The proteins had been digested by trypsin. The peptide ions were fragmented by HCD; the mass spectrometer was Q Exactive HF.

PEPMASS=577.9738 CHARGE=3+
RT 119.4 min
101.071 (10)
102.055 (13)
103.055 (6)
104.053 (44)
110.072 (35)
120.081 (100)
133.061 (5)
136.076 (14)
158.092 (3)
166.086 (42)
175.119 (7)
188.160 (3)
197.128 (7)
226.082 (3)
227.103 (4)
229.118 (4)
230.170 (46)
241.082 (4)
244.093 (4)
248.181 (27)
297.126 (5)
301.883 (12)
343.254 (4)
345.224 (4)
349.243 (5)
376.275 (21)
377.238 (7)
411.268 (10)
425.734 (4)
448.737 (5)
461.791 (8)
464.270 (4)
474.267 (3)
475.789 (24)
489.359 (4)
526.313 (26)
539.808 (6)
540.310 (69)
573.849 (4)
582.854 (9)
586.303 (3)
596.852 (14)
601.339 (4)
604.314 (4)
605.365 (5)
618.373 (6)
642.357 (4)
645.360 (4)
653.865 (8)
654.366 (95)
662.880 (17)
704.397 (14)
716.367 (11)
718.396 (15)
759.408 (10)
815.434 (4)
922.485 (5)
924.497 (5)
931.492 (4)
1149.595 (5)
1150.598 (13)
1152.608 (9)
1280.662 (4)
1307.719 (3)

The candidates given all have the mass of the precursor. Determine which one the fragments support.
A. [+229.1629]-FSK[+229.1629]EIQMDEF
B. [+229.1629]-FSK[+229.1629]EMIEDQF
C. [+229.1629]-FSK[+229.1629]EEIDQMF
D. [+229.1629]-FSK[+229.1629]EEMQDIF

Choose C, [+229.1629]-FSK[+229.1629]EEIDQMF. b and y ions matched in the spectrum: 5 for A, 5 for B, 11 for C and 6 for D.

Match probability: 99%
Explained peaks:
| m/z | ion |
|---|---|
| 166.086 | y1 |
| 297.126 | y2 |
| 377.238 | b1 |
| 464.270 | b2 |
| 411.268 | b3++ |
| 475.789 | b4++ |
| 540.310 | b5++ |
| 596.852 | b6++ |
| 1307.719 | b7 |
| 654.366 | b7++ |
| 718.396 | b8++ |
| 645.360 | b7-H2O++ |
| 349.243 | a1 |
| 229.118 | int. ID |
| 244.093 | int. DQ |
| 101.071 | immonium Q |
| 102.055 | immonium E |
| 104.053 | immonium M |
| 120.081 | immonium F |
| 230.170 | whole tag |